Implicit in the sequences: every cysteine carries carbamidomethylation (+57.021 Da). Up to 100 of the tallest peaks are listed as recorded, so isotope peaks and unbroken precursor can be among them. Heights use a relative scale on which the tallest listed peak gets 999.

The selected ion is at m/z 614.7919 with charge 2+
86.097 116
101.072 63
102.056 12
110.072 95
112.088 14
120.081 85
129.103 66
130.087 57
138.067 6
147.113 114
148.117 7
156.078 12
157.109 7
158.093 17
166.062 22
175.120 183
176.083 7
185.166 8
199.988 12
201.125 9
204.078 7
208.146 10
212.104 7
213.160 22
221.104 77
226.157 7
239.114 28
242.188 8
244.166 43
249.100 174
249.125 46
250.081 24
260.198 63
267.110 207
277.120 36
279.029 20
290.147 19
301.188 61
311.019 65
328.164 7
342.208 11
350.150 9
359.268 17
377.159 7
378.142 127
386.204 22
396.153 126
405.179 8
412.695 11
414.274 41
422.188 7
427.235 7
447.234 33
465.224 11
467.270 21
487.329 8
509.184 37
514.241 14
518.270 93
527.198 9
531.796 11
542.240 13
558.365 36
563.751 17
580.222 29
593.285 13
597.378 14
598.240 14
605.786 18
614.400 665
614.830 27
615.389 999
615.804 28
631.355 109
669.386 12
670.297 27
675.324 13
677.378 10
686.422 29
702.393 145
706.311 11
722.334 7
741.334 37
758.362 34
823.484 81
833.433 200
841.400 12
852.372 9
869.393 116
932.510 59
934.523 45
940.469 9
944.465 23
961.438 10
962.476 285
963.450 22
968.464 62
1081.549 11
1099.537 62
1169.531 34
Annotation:
- y1, 175.120
- y4, 447.234
- y5, 518.270
- y6, 631.355
- y7, 702.393
- y8, 833.433
- y9, 962.476
- y10, 1099.537
- b2, 267.110
- b3, 396.153
- b4, 527.198
- b8, 869.393
- y1-H2O, 157.109
- y1-NH3, 158.093
- y9-H2O, 944.465
- b2-H2O, 249.100
- b3-H2O, 378.142
- b4-H2O, 509.184
- b5-H2O, 580.222
- a1, 102.056
- a2, 239.114
- p-H2O++, 605.786
- LASN internal, 386.204
- Imm-L/I, 86.097
- Imm-H, 110.072
- Imm-R-NH3, 112.088
Putative peptide: EHEMALASNAR
ID confidence: 0.99
Lower-ranked matches: none close
Modifications: none; Molecular formula: C49H81N17O18S; Bonds covered: 9 of 10; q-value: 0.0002; From protein: RNA polymerase-binding transcription factor DksA (dksA, A0ABY3Z8R8); Position in protein: 228-238; Observed mass: 1227.569 Da; Order taken from the database: N9-A10

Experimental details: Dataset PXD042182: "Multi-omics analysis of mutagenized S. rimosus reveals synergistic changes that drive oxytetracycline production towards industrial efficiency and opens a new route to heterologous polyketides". Taxon: Streptomyces rimosus subsp. rimosus. Recorded for this sample: material: cells. The sample was digested using trypsin. Mass spectrometer used: Q Exactive HF. Peaks come from MaxQuant's processed lists, in which most multiply charged fragments are given as 1+.